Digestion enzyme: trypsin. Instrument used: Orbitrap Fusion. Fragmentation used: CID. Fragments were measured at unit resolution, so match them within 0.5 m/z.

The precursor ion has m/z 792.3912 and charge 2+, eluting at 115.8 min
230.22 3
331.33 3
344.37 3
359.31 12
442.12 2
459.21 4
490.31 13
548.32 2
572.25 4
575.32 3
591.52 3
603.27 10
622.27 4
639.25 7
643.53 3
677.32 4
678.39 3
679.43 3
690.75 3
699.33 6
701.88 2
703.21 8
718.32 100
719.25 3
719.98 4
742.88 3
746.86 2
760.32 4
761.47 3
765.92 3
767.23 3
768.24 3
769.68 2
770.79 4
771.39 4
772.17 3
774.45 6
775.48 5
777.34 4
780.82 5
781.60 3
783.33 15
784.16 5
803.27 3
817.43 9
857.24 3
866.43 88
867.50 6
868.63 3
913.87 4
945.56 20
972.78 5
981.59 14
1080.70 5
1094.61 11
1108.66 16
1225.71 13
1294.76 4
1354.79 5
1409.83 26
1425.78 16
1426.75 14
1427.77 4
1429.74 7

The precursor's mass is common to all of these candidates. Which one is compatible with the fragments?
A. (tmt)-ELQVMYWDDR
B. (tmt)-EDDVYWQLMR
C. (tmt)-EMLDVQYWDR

C, peptide (tmt)-EMLDVQYWDR.

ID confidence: 0.99
Annotation: 718.32 -> b4, 866.43 -> y6, 1409.83 -> b9, 945.56 -> b6, 1108.66 -> b7, 783.33 -> p-H2O++, 981.59 -> y7, 1225.71 -> y9, 490.31 -> b2, 359.31 -> b1, 1094.61 -> y8, 603.27 -> b3, 817.43 -> b5, 639.25 -> y4, 867.50 -> y6 isotope, 1080.70 -> a7, 459.21 -> y3-NH3, 622.27 -> y4-NH3, 1294.76 -> b8, 331.33 -> a1, 719.25 -> b4 isotope, 575.32 -> a3